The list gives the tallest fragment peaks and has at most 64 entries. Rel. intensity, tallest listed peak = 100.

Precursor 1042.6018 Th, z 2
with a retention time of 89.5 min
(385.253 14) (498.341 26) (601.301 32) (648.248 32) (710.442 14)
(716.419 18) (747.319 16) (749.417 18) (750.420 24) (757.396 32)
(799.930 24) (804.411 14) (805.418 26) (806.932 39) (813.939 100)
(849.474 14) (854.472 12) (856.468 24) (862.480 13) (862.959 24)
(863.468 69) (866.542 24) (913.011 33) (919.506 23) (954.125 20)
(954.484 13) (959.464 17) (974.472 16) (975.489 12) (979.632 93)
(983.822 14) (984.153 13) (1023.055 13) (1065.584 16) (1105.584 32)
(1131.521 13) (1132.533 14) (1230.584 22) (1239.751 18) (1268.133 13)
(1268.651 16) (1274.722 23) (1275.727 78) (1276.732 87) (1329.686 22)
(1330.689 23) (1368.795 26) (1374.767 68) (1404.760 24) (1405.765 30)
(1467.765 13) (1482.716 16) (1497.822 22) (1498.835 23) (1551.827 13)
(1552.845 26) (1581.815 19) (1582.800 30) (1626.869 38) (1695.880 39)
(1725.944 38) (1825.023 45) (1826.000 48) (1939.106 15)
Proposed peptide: LLGLVVDRLPYQ[+0.9840]EEVVIK
Confidence: 99%
Alternative assignments: none
Precursor error: -1.8 ppm | Share of listed intensity explained: 43% | Bonds covered: 9 of 17 | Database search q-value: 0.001
Fragment matches:
* 648.248 = int. PYQ[+0.9840]EE
* 710.442 = b7
* 716.419 = y6
* 747.319 = int. PYQ[+0.9840]EEV
* 749.417 = b13 2+
* 805.418 = b14-NH3 2+
* 813.939 = b14 2+
* 854.472 = b15-H2O 2+
* 863.468 = b15 2+
* 866.542 = b8
* 913.011 = b16 2+
* 979.632 = b9
* 1105.584 = y9
* 1239.751 = b11
* 1368.795 = b12
* 1374.767 = y11
* 1497.822 = b13
* 1498.835 = b13 13C
* 1626.869 = b14
* 1725.944 = b15
* 1825.023 = b16

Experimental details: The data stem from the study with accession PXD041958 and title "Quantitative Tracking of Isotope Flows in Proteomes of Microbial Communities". Proteins were cut into peptides with trypsin. Acquired on LTQ Orbitrap Velos with CID.